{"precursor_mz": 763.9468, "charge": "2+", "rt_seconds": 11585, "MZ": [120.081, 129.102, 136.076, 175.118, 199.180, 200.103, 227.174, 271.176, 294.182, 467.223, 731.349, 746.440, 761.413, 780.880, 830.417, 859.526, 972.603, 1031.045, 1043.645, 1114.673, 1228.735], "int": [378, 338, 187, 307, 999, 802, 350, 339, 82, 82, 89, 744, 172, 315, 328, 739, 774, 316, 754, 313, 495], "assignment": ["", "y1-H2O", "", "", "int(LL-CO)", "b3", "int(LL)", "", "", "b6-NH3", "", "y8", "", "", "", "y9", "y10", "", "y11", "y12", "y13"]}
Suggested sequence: AGAVNAALLSASILGAK, probable, 90%
Modifications: none; Calculated mass: 1525.8828 Da; Bonds covered: 7 of 16; From protein: N5-carboxyaminoimidazole ribonucleotide mutase (purE, Q88C47); Protein positions: 119-135; Precursor neutral mass: 1525.879 Da

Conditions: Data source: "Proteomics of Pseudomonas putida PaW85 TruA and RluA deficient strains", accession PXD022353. The sample was obtained from Pseudomonas putida KT2440. Recorded for this sample: strain: PaW85 (KT2440 isogenic); material: whole cells; genotype: rluA deletion; medium: M9 glucose + casamino acids; time: mid-log phase. Cleaved with trypsin. Acquisition was done on LTQ Orbitrap XL.